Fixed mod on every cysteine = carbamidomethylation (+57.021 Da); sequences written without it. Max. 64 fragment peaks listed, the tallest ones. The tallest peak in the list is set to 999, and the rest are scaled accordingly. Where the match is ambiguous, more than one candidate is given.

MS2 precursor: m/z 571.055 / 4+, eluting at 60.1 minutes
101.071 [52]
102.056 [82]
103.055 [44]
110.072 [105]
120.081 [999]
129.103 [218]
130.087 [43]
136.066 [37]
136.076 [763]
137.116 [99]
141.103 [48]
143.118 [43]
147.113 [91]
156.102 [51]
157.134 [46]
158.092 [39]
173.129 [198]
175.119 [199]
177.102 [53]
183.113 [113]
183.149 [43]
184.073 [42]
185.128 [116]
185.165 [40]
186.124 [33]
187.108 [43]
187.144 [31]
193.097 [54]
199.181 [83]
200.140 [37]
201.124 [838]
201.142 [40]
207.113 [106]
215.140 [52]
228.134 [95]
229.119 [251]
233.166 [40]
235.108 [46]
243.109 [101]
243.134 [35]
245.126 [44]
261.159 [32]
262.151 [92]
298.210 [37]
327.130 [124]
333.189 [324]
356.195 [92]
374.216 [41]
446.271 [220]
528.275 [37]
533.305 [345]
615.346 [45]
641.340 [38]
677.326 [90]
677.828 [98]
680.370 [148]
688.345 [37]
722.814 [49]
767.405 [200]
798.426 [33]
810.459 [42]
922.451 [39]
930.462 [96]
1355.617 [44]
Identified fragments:
- 101.071: Q immonium
- 120.081: F immonium
- 136.076: Y immonium
- 157.134: int(LA-CO)
- 158.092: y1-NH3
- 175.119: y1
- 185.128: int(LA)
- 187.144: int(IT-CO)
- 200.140: int(LN-CO)
- 201.124: a2
- 207.113: int(SF-CO)
- 215.140: int(IT)
- 228.134: int(LN)
- 229.119: b2
- 235.108: int(SF)
- 243.109: int(NQ)
- 245.126: y2-NH3
- 262.151: y2
- 327.130: int(PND)
- 333.189: y3
- 356.195: int(LNQ)
- 446.271: y4
- 533.305: y5
- 680.370: y6
- 767.405: y7
- 930.462: y8
Best hit: DILNQITKPNDVYSFSLASR [0.99]
PTMs: none
Theoretical neutral mass: 2280.1750 Da
Bond coverage: 9 of 19
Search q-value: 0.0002
Residues whose order the peaks leave open: D1-I2, L3-V12

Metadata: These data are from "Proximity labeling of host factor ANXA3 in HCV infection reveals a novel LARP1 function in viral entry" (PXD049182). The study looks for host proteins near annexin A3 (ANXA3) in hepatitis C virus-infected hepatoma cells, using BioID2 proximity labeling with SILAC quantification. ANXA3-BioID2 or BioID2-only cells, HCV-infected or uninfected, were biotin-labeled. Sample details: organism: Homo sapiens; hepatitis C virus; strain: Huh7.5; material: cell lysate streptavidin pull-down; extract: biotinylated proteins, streptavidin enrichment, in-gel trypsin digest. The digestion used trypsin. Data were collected with HCD fragmentation on Q Exactive.